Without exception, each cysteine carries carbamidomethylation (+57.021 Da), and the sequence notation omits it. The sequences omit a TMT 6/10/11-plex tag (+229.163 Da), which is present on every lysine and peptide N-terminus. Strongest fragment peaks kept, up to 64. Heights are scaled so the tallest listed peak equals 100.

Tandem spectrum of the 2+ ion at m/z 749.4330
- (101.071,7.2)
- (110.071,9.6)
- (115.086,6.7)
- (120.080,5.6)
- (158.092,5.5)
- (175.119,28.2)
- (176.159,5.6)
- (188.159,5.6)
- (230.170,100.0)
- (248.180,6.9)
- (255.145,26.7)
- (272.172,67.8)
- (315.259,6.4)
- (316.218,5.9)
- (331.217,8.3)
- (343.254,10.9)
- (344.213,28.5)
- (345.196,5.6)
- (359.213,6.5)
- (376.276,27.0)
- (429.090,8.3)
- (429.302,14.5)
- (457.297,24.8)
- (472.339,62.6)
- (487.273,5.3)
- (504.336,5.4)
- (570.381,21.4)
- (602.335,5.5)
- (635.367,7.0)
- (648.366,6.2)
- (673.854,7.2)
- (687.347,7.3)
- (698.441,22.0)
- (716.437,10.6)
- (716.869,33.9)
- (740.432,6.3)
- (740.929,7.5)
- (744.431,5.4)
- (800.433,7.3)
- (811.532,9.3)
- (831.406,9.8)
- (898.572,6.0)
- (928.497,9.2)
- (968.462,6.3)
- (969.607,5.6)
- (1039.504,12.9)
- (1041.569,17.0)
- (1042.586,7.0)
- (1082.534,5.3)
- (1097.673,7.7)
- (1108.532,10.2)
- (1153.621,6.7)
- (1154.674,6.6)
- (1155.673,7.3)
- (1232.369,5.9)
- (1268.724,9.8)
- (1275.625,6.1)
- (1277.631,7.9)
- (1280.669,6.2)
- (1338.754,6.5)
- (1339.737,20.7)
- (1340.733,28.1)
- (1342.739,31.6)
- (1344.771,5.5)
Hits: {"NIIQLSAQEPR": "almost certain, 99%"}
Calculated monoisotopic mass: 1496.8514 Da
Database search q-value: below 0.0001
Order taken from the database: none
Marked peaks:
- (101.071,7.2) = immonium Q
- (110.071,9.6) = ?
- (115.086,6.7) = ?
- (120.080,5.6) = ?
- (158.092,5.5) = y1-17
- (175.119,28.2) = y1
- (176.159,5.6) = ?
- (188.159,5.6) = ?
- (230.170,100.0) = intact tag
- (248.180,6.9) = ?
- (255.145,26.7) = y2-17
- (272.172,67.8) = y2
- (315.259,6.4) = ?
- (316.218,5.9) = a1
- (331.217,8.3) = ?
- (343.254,10.9) = ?
- (344.213,28.5) = b1
- (345.196,5.6) = ?
- (359.213,6.5) = ?
- (376.276,27.0) = ?
- (429.090,8.3) = ?
- (429.302,14.5) = a2
- (457.297,24.8) = b2
- (472.339,62.6) = ?
- (487.273,5.3) = ?
- (504.336,5.4) = ?
- (570.381,21.4) = b3
- (602.335,5.5) = ?
- (635.367,7.0) = ?
- (648.366,6.2) = ?
- (673.854,7.2) = ?
- (687.347,7.3) = y6
- (698.441,22.0) = b4
- (716.437,10.6) = ?
- (716.869,33.9) = ?
- (740.432,6.3) = precursor-18^2
- (740.929,7.5) = precursor-17^2
- (744.431,5.4) = ?
- (800.433,7.3) = y7
- (811.532,9.3) = b5
- (831.406,9.8) = ?
- (898.572,6.0) = b6
- (928.497,9.2) = y8
- (968.462,6.3) = ?
- (969.607,5.6) = b7
- (1039.504,12.9) = ?
- (1041.569,17.0) = y9
- (1042.586,7.0) = ?
- (1082.534,5.3) = ?
- (1097.673,7.7) = b8
- (1108.532,10.2) = ?
- (1153.621,6.7) = ?
- (1154.674,6.6) = y10
- (1155.673,7.3) = y10 13C
- (1232.369,5.9) = ?
- (1268.724,9.8) = ?
- (1275.625,6.1) = ?
- (1277.631,7.9) = ?
- (1280.669,6.2) = ?
- (1338.754,6.5) = ?
- (1339.737,20.7) = ?
- (1340.733,28.1) = ?
- (1342.739,31.6) = ?
- (1344.771,5.5) = ?

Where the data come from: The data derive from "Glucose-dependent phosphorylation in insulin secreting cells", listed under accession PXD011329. Sample source (organism): Rattus norvegicus. Digestion was done with trypsin. The experiment used LTQ Orbitrap Elite as its mass spectrometer.